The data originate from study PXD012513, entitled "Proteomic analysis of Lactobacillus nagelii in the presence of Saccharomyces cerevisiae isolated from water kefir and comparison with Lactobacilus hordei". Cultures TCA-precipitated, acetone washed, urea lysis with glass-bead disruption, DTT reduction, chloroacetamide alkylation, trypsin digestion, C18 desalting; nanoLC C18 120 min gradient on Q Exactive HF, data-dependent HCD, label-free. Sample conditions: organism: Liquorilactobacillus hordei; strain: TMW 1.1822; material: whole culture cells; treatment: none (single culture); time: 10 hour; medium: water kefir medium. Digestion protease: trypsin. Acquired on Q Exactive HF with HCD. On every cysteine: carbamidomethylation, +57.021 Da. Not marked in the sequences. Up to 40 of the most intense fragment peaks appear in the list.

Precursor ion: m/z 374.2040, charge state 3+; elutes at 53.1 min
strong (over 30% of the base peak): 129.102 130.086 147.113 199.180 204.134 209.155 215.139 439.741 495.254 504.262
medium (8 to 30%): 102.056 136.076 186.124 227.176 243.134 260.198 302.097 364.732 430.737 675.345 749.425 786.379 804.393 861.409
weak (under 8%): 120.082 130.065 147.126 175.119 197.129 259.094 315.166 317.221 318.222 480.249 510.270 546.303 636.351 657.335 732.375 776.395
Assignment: LEELRFEGK - 99%
Modified residues: none | Elemental formula: C50H81N13O16 | Precursor mass error: -2.0 ppm | Intensity explained: 67% | Cleavages seen: 7 of 8 | Protein: Alpha/beta hydrolase fold-3 domain-containing protein (BSQ49_08000, A0A3Q8CZH3) | Protein positions: 224-232 | Protein's organism: Liquorilactobacillus hordei | Measured neutral mass: 1119.590 Da | Residues whose order the peaks leave open: F6-E7
Assigned peaks: 102.056 Imm-E | 120.082 Imm-F | 129.102 y(1)-H2O | 130.086 y(1)-NH3 | 147.113 y(1) | 186.124 y(2)-H2O | 204.134 y(2) | 215.139 a(2) | 243.134 b(2) | 259.094 internal-EE | 315.166 y(3)-H2O | 430.737 y(7)-H2O 2+ | 439.741 y(7) 2+ | 480.249 y(4) | 495.254 y(8)-H2O 2+ | 504.262 y(8) 2+ | 546.303 internal-ELRF | 636.351 y(5) | 749.425 y(6)